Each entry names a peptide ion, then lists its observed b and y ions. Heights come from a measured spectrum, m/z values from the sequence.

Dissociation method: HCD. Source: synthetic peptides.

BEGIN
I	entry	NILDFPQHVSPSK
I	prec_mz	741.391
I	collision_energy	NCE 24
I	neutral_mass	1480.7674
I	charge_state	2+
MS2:
147.113 : 50 [y1]
228.134 : 950 [b2]
234.145 : 20 [y2]
331.198 : 340 [y3]
341.218 : 290 [b3]
418.230 : 430 [y4]
440.238 : 30 [y8^2+]
456.245 : 430 [b4]
513.772 : 160 [y9^2+]
517.298 : 90 [y5]
571.285 : 90 [y10^2+]
603.314 : 170 [b5]
627.828 : 980 [y11^2+]
654.357 : 100 [y6]
684.370 : 130 [y12^2+]
700.366 : 20 [b6]
782.416 : 50 [y7]
828.425 : 20 [b7]
879.468 : 1000 [y8]
965.484 : 70 [b8]
1026.537 : 500 [y9]
1064.552 : 240 [b9]
1141.564 : 750 [y10]
1151.584 : 220 [b10]
1254.648 : 810 [y11]
1335.669 : 30 [b12]
END

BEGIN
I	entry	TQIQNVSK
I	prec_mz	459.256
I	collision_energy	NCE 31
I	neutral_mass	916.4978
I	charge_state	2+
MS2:
147.113 : 110 [y1]
230.114 : 820 [b2]
234.145 : 270 [y2]
333.213 : 80 [y3]
343.198 : 60 [b3]
447.256 : 310 [y4]
575.315 : 340 [y5]
688.399 : 1000 [y6]
816.457 : 50 [y7]
END

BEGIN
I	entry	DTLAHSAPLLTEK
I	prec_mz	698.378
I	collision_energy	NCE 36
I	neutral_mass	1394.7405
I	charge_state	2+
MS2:
147.113 : 830 [y1]
217.082 : 600 [b2]
276.155 : 420 [y2]
330.166 : 450 [b3]
348.669 : 20 [b7^2+]
377.203 : 980 [y3]
397.196 : 210 [b8^2+]
401.203 : 180 [b4]
453.738 : 30 [b9^2+]
490.287 : 370 [y4]
498.280 : 510 [y9^2+]
533.798 : 110 [y10^2+]
538.262 : 480 [b5]
560.803 : 20 [b11^2+]
590.340 : 70 [y11^2+]
603.371 : 80 [y5]
625.294 : 470 [b6]
640.864 : 70 [y12^2+]
696.331 : 710 [b7]
700.424 : 1000 [y6]
771.461 : 460 [y7]
793.384 : 140 [b8]
858.493 : 900 [y8]
906.468 : 580 [b9]
995.552 : 490 [y9]
1019.552 : 140 [b10]
1066.589 : 210 [y10]
1179.673 : 30 [y11]
1249.642 : 30 [b12]
END

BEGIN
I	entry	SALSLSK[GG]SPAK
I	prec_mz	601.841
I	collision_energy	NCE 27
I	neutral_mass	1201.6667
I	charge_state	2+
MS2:
147.113 : 60 [y1]
159.076 : 280 [b2]
218.150 : 20 [y2]
272.160 : 340 [b3]
315.203 : 220 [y3]
359.193 : 260 [b4]
366.206 : 20 [y6^2+]
402.235 : 270 [y4]
422.748 : 100 [y7^2+]
466.264 : 130 [y8^2+]
472.277 : 70 [b5]
522.806 : 530 [y9^2+]
558.325 : 50 [y10^2+]
559.309 : 30 [b6]
644.373 : 260 [y5]
731.405 : 1000 [y6]
801.446 : 40 [b7]
844.489 : 480 [y7]
888.479 : 40 [b8]
931.521 : 950 [y8]
1044.605 : 130 [y9]
1056.568 : 30 [b10]
END

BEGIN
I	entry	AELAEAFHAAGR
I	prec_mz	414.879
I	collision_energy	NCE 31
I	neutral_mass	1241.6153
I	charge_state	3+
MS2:
175.119 : 120 [y1]
201.087 : 1000 [b2]
232.140 : 80 [y2]
256.140 : 440 [y5^2+]
303.178 : 210 [y3]
314.171 : 200 [b3]
329.675 : 260 [y6^2+]
365.193 : 380 [y7^2+]
374.215 : 650 [y4]
385.208 : 80 [b4]
429.714 : 370 [y8^2+]
465.233 : 830 [y9^2+]
511.274 : 680 [y5]
521.775 : 300 [y10^2+]
586.296 : 20 [y11^2+]
658.342 : 350 [y6]
729.379 : 320 [y7]
858.422 : 220 [y8]
929.459 : 120 [y9]
END

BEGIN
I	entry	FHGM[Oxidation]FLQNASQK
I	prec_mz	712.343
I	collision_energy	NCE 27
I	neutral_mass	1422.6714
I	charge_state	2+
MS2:
147.113 : 70 [y1]
275.171 : 50 [y2]
285.135 : 1000 [b2]
342.156 : 110 [b3]
362.203 : 120 [y3]
433.241 : 60 [y4]
489.191 : 70 [b4]
496.226 : 10 [b8^2+]
531.745 : 40 [b9^2+]
547.283 : 110 [y5]
575.261 : 10 [b10^2+]
636.260 : 40 [b5]
638.809 : 480 [y11^2+]
675.342 : 120 [y6]
749.344 : 70 [b6]
788.426 : 80 [y7]
877.403 : 60 [b7]
935.495 : 100 [y8]
991.445 : 30 [b8]
1062.483 : 60 [b9]
1082.530 : 50 [y9]
1139.551 : 640 [y10]
1149.515 : 40 [b10]
1277.573 : 100 [b11]
END

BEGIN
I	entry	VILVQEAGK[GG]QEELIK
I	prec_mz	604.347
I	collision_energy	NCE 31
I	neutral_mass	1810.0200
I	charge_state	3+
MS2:
147.113 : 350 [y1]
187.144 : 130 [y3^2+]
213.160 : 1000 [b2]
260.197 : 300 [y2]
326.244 : 240 [b3]
373.281 : 120 [y3]
425.312 : 40 [b4]
502.324 : 110 [y4]
565.314 : 130 [y9^2+]
629.836 : 90 [y10^2+]
631.366 : 210 [y5]
693.865 : 420 [y11^2+]
743.399 : 500 [y12^2+]
759.425 : 270 [y6]
799.941 : 840 [y13^2+]
856.483 : 160 [y14^2+]
1001.563 : 100 [y7]
1058.584 : 460 [y8]
1129.621 : 370 [y9]
1258.664 : 400 [y10]
1386.722 : 130 [y11]
END

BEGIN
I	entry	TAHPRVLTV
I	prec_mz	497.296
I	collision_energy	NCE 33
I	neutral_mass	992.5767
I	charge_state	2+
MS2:
110.071 : 390 [imm. H]
118.086 : 30 [y1]
173.092 : 40 [b2]
219.134 : 60 [y2]
282.156 : 30 [b5^2+]
310.151 : 200 [b3]
331.690 : 20 [b6^2+]
388.232 : 50 [b7^2+]
411.253 : 270 [y7^2+]
438.756 : 30 [b8^2+]
446.772 : 20 [y8^2+]
563.305 : 10 [b5]
587.388 : 30 [y5]
662.373 : 30 [b6]
684.440 : 1000 [y6]
775.457 : 50 [b7]
821.499 : 140 [y7]
876.505 : 20 [b8]
892.536 : 10 [y8]
END

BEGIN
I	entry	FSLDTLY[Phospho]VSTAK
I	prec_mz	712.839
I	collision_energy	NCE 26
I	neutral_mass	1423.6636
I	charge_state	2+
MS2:
147.113 : 50 [y1]
218.150 : 60 [y2]
235.108 : 480 [b2]
319.198 : 70 [y3]
348.192 : 50 [b3]
406.230 : 170 [y4]
463.219 : 350 [b4]
481.733 : 160 [y8^2+]
505.298 : 200 [y5]
539.247 : 60 [y9^2+]
564.266 : 110 [b5]
595.789 : 300 [y10^2+]
639.305 : 80 [y11^2+]
677.350 : 50 [b6]
748.328 : 750 [y6]
861.412 : 540 [y7]
920.380 : 40 [b7]
962.459 : 840 [y8]
1019.449 : 30 [b8]
1077.486 : 1000 [y9]
1190.570 : 370 [y10]
1277.602 : 160 [y11]
END